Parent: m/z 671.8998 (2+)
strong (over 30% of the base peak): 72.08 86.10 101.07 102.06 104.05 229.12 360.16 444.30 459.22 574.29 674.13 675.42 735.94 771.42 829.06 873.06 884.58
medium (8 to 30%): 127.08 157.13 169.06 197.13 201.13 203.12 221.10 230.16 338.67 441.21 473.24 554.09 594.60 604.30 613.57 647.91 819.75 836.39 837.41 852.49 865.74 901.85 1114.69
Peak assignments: {"86.10": "Imm-L/I", "884.58": "y8", "229.12": "b2", "459.22": "b4", "72.08": "Imm-V", "360.16": "b3", "104.05": "Imm-M", "441.21": "b4-H2O", "1114.69": "y10"}
Proposed sequence: DLMVLDVLALIK (prob. 90%)
Modified residues: none
Chemical formula: C62H111N13O17S
Error: -6.8 ppm
Share of listed intensity explained: 36%
Cleavages seen: 3 of 11
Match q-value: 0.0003
Protein match: Succinate dehydrogenase iron-sulfur subunit (sdhB, Q88FA8)
Residues: 30-41
Species: Pseudomonas putida
Precursor neutral mass: 1341.785 Da
Order not fixed by the main ion series: D1-L2, L5-K12

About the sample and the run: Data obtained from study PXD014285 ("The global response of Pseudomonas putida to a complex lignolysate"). The sample analysed here came from Pseudomonas putida KT2440. Sample details: strain: KT2440; material: cell pellet; time: 10 hours. Enzyme: trypsin. MS/MS acquired on 6550 iFunnel Q-TOF LC/MS.